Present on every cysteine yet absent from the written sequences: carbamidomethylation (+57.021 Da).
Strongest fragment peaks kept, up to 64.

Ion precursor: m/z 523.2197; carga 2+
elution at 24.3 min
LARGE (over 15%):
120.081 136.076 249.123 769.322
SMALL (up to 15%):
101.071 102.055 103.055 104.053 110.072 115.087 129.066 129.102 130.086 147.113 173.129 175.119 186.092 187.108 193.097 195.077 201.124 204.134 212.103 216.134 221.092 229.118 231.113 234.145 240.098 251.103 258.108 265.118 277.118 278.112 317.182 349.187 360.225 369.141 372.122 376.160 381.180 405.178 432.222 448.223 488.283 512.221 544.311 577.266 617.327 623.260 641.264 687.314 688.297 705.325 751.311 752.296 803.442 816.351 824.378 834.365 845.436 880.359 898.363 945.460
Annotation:
147.113 y1
234.145 y2
381.180 y3
512.221 y4
641.264 y5
769.322 y6
898.363 y7
277.118 b2
405.178 b3
129.102 y1-H2O
130.086 y1-NH3
216.134 y2-H2O
317.182 y3-CH4SO
448.223 y4-CH4SO
577.266 y5-CH4SO
705.325 y6-CH4SO
751.311 y6-H2O
752.296 y6-NH3
376.160 y6-H2O++
834.365 y7-CH4SO
880.359 y7-H2O
249.123 a2
240.098 internal EQ-H2O
258.108 internal EQ
101.071 Imm-Q
102.055 Imm-E
104.053 Imm-M
120.081 Imm-F
Best match: FEQEMM[Oxidation]SK (probable, 95%)
Modifications: oxidation on M6
Theoretical neutral mass: 1044.4256 Da
Error: -0.7 ppm
Explained intensity: 70%
Backbone bonds with an ion: 7 of 7
Taxon: Homo sapiens
Precursor neutral mass: 1044.425 Da
Order not shown by the fragments: none

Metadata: The specimen is from Homo sapiens. The proteins underwent trypsin digestion. Frag. method: HCD.